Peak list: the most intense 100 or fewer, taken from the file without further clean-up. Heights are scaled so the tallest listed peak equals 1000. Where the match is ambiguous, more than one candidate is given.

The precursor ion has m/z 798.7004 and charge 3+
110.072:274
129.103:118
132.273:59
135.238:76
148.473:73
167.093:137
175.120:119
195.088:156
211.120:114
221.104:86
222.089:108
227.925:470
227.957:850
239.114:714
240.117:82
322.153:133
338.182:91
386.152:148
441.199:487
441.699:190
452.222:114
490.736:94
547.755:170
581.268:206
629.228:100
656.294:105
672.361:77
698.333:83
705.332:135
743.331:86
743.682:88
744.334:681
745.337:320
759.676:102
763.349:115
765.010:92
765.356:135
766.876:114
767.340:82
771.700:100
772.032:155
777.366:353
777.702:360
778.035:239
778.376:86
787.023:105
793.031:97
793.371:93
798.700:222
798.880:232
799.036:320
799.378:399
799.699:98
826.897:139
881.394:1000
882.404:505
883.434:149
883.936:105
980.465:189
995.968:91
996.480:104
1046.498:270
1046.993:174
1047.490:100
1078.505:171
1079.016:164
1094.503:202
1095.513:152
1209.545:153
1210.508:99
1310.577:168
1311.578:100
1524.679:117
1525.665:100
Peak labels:
* 110.072 = immonium H
* 175.120 = y_1
* 211.120 = a_2
* 221.104 = b_2-H2O
* 239.114 = b_2
* 240.117 = b_2 isotope
* 322.153 = b_3-CH4SO
* 338.182 = y_2
* 386.152 = b_3
* 441.199 = y_6^2+
* 441.699 = y_6^2+ isotope
* 452.222 = y_3
* 490.736 = y_7^2+
* 547.755 = y_8^2+
* 581.268 = y_4
* 629.228 = b_5
* 705.332 = y_11^2+
* 744.334 = y_5
* 745.337 = y_5 isotope
* 777.366 = p-CH4SO^3+
* 777.702 = p-CH4SO^3+ isotope
* 778.035 = p-CH4SO^3+ 2nd isotope
* 778.376 = p-CH4SO^3+ 3rd isotope
* 793.031 = p-NH3^3+
* 793.371 = p-NH3^3+ isotope
* 798.700 = p^3+
* 799.036 = p^3+ isotope
* 799.378 = p^3+ 2nd isotope
* 826.897 = y_13^2+
* 881.394 = y_6
* 882.404 = y_6 isotope
* 883.434 = y_14^2+
* 883.936 = y_14^2+ isotope
* 980.465 = y_7
* 995.968 = y_16-H2O^2+
* 1046.498 = y_17-CH4SO^2+
* 1046.993 = y_17-CH4SO^2+ isotope
* 1047.490 = y_17-CH4SO^2+ 2nd isotope
* 1078.505 = y_17^2+
* 1094.503 = y_8
* 1095.513 = y_8 isotope
* 1209.545 = y_9
* 1310.577 = y_10
* 1311.578 = y_10 isotope
* 1524.679 = y_12
Best candidate: THM[Oxidation]QDLKDVTN[Deamidated]NVHYENYR
Estimated confidence: 98%
Alternative assignments: none in contention
Formula: C101H152N30O36S
Calculated monoisotopic mass: 2393.0706 Da
Precursor error: +3.7 ppm
Intensity explained: 70%
Bond coverage: 16 of 18
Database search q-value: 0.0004
Measured neutral mass: 2393.079 Da

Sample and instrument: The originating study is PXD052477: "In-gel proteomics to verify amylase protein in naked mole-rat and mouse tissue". The study's record names Mus musculus and Heterocephalus glaber. Recorded for this sample: extract: in-gel tryptic digest. Protein cleavage by trypsin. The spectra come from Orbitrap Exploris 480, and fragmentation was by HCD.